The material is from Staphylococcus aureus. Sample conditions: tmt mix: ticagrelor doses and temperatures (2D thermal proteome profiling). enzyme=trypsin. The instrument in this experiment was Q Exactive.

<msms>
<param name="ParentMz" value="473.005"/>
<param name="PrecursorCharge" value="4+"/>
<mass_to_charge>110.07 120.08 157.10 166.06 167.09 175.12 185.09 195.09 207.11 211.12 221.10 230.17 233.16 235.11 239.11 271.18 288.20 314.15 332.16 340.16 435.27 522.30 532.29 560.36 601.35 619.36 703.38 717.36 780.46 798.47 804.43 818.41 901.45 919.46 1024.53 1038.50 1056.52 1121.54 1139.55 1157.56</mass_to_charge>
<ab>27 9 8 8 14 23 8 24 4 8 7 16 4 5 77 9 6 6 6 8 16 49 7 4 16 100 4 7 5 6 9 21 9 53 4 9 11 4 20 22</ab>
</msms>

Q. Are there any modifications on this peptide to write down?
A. Yes, this peptide has a TMT 6/10/11-plex tag on K5.

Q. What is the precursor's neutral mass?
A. It comes to 1887.991 Da, via (m/z − 1.00728) × 4.

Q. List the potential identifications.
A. THTTK(+229.16)EDDIPSFIR
Confidence: 0.99

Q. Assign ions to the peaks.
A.
* 175.12 = y1+
* 288.20 = y2+
* 435.27 = y3+
* 522.30 = y4+
* 619.36 = y5+
* 239.11 = b2+
* 340.16 = b3+
* 798.47 = b5+
* 1157.56 = b8+
* 271.18 = y2-NH3+
* 601.35 = y5-H2O+
* 221.10 = b2-H2O+
* 780.46 = b5-H2O+
* 1024.53 = b7-H2O+
* 1139.55 = b8-H2O+
* 211.12 = a2+
* 157.10 = internal-PS-CO
* 185.09 = internal-PS
* 207.11 = internal-SF-CO
* 235.11 = internal-SF
* 314.15 = internal-PSF-H2O
* 332.16 = internal-PSF
* 560.36 = internal-TTK(+229.16)
* 703.38 = internal-TK(+229.16)ED
* 717.36 = internal-K(+229.16)EDD
* 110.07 = Imm-H
* 120.08 = Imm-F
* 230.17 = cleaved tag